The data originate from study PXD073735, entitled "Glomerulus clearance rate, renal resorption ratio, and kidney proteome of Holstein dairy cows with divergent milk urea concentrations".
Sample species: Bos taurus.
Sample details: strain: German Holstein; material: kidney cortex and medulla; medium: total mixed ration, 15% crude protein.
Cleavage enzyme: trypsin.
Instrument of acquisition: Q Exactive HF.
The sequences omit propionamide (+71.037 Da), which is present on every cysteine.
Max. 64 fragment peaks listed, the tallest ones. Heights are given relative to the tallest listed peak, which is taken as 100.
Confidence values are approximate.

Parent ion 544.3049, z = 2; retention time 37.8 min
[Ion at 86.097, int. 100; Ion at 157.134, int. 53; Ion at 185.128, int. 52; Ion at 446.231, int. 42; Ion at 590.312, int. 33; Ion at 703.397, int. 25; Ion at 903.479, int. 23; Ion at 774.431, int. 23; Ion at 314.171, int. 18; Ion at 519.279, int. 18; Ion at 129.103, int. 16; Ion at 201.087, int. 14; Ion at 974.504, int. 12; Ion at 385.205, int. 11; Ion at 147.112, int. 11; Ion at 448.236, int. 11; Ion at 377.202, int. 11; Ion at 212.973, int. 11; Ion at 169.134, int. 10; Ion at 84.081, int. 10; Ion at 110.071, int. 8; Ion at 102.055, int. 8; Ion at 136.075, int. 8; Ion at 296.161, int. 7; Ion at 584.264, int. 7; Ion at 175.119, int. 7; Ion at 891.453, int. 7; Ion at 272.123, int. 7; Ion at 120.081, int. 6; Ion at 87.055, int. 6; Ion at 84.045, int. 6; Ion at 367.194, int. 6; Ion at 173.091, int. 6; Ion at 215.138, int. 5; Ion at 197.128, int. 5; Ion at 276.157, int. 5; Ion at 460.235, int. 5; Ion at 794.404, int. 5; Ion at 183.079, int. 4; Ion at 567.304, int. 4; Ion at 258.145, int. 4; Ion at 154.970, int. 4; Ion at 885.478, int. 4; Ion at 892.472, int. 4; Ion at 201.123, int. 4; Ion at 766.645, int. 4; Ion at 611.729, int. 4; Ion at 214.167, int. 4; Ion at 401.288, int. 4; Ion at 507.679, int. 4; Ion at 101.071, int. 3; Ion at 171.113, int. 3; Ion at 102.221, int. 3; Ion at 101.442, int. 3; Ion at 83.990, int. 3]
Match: LAEALAAATEK (secure, 99%)
Modifications: none | Chemical formula: C47H82N12O17 | Backbone bonds with an ion: 10 of 10 | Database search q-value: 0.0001 | Source protein: Tudor-interacting repair regulator protein (NUDT16L1, Q3MHX9) | Taxon: Bos taurus | Observed mass: 1086.595 Da
Fragment matches: {"84.045": "imm. E-H2O", "84.081": "imm. K-NH3", "86.097": "imm. L/I", "102.055": "imm. E", "129.103": "y_1-H2O", "147.112": "y_1", "157.134": "a_2", "173.091": "int AT", "185.128": "b_2", "201.087": "int AE", "258.145": "y_2-H2O", "272.123": "int AEA", "276.157": "y_2", "296.161": "b_3-H2O", "314.171": "b_3", "367.194": "b_4-H2O", "377.202": "y_3", "385.205": "b_4", "448.236": "y_4", "519.279": "y_5", "590.312": "y_6", "703.397": "y_7", "774.431": "y_8", "885.478": "y_9-H2O", "903.479": "y_9", "974.504": "y_10"}